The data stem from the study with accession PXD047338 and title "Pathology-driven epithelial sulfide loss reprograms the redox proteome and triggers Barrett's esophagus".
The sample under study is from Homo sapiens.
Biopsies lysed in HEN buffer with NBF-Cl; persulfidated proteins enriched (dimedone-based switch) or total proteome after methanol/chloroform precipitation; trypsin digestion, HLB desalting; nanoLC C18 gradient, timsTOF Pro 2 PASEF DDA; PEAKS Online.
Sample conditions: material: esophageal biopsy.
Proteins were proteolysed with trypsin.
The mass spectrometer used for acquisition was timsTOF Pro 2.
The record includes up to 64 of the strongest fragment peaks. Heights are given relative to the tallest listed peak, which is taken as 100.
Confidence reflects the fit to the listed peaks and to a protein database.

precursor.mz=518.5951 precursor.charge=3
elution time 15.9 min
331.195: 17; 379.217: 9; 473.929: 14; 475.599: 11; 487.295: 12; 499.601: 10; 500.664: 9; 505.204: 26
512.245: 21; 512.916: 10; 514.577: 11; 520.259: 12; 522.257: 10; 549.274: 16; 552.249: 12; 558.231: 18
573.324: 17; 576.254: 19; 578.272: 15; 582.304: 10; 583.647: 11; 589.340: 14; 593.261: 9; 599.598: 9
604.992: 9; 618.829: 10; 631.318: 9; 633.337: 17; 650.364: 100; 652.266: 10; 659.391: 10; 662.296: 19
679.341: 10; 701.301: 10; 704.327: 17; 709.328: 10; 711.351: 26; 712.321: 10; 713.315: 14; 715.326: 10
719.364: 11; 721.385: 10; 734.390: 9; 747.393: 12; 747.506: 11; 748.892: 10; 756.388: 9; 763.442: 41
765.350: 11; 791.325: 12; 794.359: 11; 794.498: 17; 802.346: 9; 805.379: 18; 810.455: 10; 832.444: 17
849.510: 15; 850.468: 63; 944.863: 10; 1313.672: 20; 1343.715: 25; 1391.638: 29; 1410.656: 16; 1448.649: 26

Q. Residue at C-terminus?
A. Lysine (K)

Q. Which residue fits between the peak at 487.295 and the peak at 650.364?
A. Spacing 163.069 -> tyrosine (Y), residue mass 163.063.

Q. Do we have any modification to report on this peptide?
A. Yes, list oxidation on M5.

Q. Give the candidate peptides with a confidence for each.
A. GGKDM[+15.9949]AQSIYRPSK
Certainty: very high, 99%

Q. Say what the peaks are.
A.
331.195,y3
487.295,y4
505.204,b5
512.245,b6-CH4SO
512.916,parent-NH3+++
558.231,b6-H2O
576.254,b6
633.337,y5-NH3
650.364,y5
704.327,b13++
711.351,y12-H2O++
748.892,y13++
763.442,y6
791.325,b8
850.468,y7

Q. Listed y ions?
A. y3, y4, y5, y6, y7 and y13.

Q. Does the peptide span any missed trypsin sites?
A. 1 altogether: after K3.